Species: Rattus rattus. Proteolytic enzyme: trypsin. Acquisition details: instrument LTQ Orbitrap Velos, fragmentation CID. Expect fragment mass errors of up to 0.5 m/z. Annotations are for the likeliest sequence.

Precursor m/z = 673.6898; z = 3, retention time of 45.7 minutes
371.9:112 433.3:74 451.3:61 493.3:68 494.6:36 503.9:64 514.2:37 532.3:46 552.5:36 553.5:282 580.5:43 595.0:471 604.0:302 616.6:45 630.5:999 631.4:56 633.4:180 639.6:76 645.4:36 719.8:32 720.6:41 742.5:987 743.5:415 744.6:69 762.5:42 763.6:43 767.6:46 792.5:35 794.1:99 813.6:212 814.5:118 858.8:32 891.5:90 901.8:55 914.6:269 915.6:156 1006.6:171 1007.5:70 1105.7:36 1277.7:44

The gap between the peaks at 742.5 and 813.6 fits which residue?
A gap of 71.1 fits alanine (A), residue mass 71.0.

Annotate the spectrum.
y3+ +EER: 433.3
y4+ +V: 532.3
y5+ +L: 645.4
y6+ +P: 742.5
y6++: 371.9
y7+ +A: 813.6
y8+ +T: 914.6
b2+ +[iTRAQ8plex]-ST: 493.3
b5+ +PTA: 762.5
b6+ +E: 891.5
b7+ +D: 1006.6
b8+ +V: 1105.7
b8++: 553.5
b9++ +T: 604.0
b10+ +A: 1277.7
b10++: 639.6
b13++ +PLV: 794.1
b9-H2O++: 595.0
b10-H2O++: 630.5
y6+ isotope: 743.5
y8+ isotope: 915.6
b7+ isotope: 1007.5

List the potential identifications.
[iTRAQ8plex]-STPTAEDVTAPLVEER
Assignment confidence: firm

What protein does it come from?
Microtubule-associated protein tau (Mapt, P19332, Rattus norvegicus), residues 57 to 72.

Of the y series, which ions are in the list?
y3, y4, y5, y6, y7 and y8.

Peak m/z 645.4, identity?
The ion at m/z 645.4 is y5+, corresponding to the last 5 residues (LVEER), charge 1+.